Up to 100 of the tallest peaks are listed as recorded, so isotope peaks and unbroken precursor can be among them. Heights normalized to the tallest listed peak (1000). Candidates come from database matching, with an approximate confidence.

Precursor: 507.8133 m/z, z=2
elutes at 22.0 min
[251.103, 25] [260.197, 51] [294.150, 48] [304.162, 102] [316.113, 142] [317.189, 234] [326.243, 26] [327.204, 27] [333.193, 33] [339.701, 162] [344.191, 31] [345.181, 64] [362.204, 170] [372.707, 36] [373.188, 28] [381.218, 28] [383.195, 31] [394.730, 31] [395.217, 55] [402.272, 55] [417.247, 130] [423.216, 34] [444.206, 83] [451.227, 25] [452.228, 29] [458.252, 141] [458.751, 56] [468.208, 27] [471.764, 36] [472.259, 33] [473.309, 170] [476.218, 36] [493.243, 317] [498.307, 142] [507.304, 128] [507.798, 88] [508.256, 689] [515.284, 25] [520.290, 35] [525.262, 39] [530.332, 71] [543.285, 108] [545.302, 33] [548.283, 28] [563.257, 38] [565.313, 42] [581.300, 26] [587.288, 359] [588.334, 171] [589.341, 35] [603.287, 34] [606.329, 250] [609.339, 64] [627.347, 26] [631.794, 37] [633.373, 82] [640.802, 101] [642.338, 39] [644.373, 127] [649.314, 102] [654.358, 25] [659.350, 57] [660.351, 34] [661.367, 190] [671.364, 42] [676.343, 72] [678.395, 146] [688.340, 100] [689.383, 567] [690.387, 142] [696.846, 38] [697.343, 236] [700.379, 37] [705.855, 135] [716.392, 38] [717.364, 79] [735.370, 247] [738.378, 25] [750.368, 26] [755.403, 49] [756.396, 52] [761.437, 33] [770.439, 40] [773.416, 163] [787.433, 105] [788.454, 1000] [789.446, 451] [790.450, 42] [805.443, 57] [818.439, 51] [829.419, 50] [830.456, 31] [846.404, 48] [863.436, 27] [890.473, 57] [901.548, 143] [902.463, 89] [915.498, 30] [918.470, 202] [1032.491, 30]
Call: LLVTDAGVVK
Estimated confidence: 99%
Competing matches: nothing close
Chemical formula: C46H83N11O14
Calculated monoisotopic mass: 1013.6121 Da
Mass error: -0.0 ppm
Explained intensity: 24%
Bonds covered: 6 of 9
Order not shown by the fragments: G7-K10
Fragment assignments:
402.27 → y4
473.31 → y5
588.33 → y6
689.38 → y7
788.45 → y8
394.73 → y8++
901.55 → y9
326.24 → b3
671.36 → y7-H2O
770.44 → y8-H2O
327.20 → AGVV internal
589.34 → y6 13C
690.39 → y7 13C

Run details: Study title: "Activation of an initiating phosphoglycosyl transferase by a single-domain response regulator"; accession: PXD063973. Sample species: Myxococcus xanthus DK 1622. Cleaved with trypsin. Instrument = Orbitrap Exploris 480; fragmentation = HCD.